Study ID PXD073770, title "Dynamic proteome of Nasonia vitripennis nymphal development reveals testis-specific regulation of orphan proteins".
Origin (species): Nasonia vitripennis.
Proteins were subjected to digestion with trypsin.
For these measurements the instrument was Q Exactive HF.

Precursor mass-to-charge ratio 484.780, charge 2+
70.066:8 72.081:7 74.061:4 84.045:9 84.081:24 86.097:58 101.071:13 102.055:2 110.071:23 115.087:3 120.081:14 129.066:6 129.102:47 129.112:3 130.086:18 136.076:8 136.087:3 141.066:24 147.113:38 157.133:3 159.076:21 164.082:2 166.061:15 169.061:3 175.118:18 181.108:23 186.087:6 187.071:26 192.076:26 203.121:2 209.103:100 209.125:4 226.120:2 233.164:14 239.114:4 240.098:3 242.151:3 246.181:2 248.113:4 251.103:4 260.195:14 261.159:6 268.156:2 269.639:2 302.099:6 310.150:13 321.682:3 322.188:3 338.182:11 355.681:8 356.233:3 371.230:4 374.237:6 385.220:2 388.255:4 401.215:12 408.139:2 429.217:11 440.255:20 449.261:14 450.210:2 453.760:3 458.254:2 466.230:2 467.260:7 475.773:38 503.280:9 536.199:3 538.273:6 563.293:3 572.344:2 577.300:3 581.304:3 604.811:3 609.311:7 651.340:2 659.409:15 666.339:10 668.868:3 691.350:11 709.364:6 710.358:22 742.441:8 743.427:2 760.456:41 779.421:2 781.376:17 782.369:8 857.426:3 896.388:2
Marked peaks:
* 147.11 = y1
* 260.20 = y2
* 388.26 = y3
* 659.41 = y6
* 760.46 = y7
* 449.26 = y8++
* 209.10 = b2
* 310.15 = b3
* 581.30 = b6
* 709.36 = b7
* 129.10 = y1-H2O
* 130.09 = y1-NH3
* 371.23 = y3-NH3
* 742.44 = y7-H2O
* 743.43 = y7-NH3
* 440.26 = y8-H2O++
* 450.21 = b5-H2O
* 563.29 = b6-H2O
* 691.35 = b7-H2O
* 181.11 = a2
* 475.77 = p-H2O++
* 141.07 = int TG-H2O
* 159.08 = int TG
* 239.11 = int HT
* 242.15 = int LQ
* 74.06 = imm T
* 84.05 = imm Q-NH3
* 84.08 = imm K-NH3
* 86.10 = imm L/I
* 101.07 = imm Q
* 110.07 = imm H
Top hit: AHTGTLQLK
Probability correct: 0.99
Mods: none
Calculated mass: 967.5451 Da
Backbone bonds with an ion: 6 of 8
Precursor neutral mass: 967.545 Da
Another precursor seems to contribute: IFTAHPER (2+, m/z 485.76): y1 175.12, b2 261.16, y3 401.22, y4 538.27, y5 609.31, y6 710.36, y7 857.43